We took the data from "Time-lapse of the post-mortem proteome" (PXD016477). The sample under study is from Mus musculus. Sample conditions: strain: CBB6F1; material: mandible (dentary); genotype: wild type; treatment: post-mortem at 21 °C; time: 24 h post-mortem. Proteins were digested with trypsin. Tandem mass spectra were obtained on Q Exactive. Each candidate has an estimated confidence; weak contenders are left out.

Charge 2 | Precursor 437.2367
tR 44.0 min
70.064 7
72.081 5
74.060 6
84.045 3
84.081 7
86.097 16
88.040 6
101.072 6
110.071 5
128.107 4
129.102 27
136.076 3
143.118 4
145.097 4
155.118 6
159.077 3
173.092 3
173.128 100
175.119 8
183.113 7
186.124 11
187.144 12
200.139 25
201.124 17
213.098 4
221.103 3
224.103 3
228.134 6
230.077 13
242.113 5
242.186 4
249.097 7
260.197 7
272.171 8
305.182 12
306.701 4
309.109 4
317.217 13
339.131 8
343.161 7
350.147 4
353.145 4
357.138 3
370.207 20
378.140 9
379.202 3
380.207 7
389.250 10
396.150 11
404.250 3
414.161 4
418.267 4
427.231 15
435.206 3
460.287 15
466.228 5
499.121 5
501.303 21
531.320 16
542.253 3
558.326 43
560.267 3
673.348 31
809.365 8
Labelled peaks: 260.197 y2 +KL, 317.217 y3 +G, 404.250 y4 +S, 501.303 y5 +P, 558.326 y6 +G, 673.348 y7 +D, 201.124 b2 +TV, 242.186 y2-H2O, 183.113 b2-H2O, 74.060 a1, 173.128 a2, 186.124 int. GK, 224.103 int. GPS-H2O, 242.113 int. GPS, 357.138 int. DGPS, 370.207 int. PSGK, 70.064 imm. P, 72.081 imm. V, 84.081 imm. K-NH3, 86.097 imm. L/I, 88.040 imm. D
Putative peptide: TVDGPSGKL
Assignment confidence: 0.99
Runners-up: none
Modifications: none | Elemental formula: C37H64N10O14 | Monoisotopic mass: 872.4603 Da | Mass error: -1.7 ppm | Backbone bonds with an ion: 6 of 8 | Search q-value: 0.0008 | Specificity: one end was not made by the enzyme